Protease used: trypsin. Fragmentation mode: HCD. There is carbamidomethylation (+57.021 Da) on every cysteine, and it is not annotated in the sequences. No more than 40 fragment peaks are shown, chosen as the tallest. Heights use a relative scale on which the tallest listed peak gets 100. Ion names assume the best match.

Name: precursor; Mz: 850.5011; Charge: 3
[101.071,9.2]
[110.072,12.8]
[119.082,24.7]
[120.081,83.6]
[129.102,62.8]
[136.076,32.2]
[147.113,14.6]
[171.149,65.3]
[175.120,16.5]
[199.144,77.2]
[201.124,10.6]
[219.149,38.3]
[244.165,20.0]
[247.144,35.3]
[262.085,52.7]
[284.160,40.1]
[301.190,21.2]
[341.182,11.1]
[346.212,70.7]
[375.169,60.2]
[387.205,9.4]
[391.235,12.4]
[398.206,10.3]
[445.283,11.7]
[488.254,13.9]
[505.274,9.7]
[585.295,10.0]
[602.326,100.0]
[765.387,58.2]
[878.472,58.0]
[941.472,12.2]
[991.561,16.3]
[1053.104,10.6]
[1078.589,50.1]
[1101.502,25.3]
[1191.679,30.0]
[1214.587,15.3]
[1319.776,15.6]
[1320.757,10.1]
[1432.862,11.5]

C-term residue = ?
The residue is arginine (R).

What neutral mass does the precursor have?
First m/z − 1.00728, then × 3: 2548.481 Da.

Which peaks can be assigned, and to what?
imm F	120.08
imm Y	136.08
a2	171.15
y1	175.12
b2	199.14
internal LS	201.12
internal VF-CO	219.15
internal VF	247.14
internal PDK	341.18
b3	346.21
internal GPDK	398.21
b4	445.28
y5-NH3	488.25
y5	505.27
y6-NH3	585.30
y6	602.33
y7	765.39
y8	878.47
y9	991.56
y19++	1053.10
y10	1078.59
y11	1191.68
y12	1319.78
y13	1432.86

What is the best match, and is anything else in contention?
VVFVFGPDKKLKLSILYPATTGR (confidence 99%)

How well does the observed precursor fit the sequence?
By calculation the m/z is 850.5000, which means an error of +1.3 ppm.

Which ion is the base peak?
m/z 602.326 is identified as y6, representing the last 6 residues (PATTGR), charge 1+.

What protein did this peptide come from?
Peroxiredoxin-6 (PRDX6, P30041), residues 133 to 155.

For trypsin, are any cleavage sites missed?
3 in total, after K9, K10 and K12.